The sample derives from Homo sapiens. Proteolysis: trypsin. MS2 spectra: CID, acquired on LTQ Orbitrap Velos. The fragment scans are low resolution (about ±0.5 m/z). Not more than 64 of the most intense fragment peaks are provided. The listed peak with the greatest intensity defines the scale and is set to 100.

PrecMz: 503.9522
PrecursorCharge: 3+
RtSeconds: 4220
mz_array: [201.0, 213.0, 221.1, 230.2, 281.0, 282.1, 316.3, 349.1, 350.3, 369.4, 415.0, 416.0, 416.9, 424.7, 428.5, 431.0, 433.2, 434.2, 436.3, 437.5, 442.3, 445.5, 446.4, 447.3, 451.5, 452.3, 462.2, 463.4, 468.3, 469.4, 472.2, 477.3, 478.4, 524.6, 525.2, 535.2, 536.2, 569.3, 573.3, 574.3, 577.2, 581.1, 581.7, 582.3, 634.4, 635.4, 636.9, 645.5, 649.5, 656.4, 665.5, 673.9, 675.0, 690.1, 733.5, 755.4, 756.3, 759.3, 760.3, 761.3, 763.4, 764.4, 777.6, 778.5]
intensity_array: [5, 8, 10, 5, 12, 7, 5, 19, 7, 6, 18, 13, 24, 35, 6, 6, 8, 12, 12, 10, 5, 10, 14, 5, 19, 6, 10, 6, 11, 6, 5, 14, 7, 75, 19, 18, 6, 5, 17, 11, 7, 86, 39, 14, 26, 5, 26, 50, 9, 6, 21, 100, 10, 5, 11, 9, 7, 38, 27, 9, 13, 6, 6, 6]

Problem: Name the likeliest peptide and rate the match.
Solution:
1. YGQISEVVVVK[Label:13C(6)15N(2)]DR[Label:13C(6)15N(4)], high

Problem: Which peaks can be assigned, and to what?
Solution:
436.3  y3
535.2  y4
634.4  y5
733.5  y6
416.9  y7^2
524.6  y9^2
581.1  y10^2
645.5  y11^2
673.9  y12^2
221.1  b2
349.1  b3
462.2  b4
759.3  b7-H2O
434.2  a4
536.2  y4 M+1
635.4  y5 M+1

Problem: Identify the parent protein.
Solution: Cold-inducible RNA-binding protein (CIRBP, Q14011), residues 29 to 41.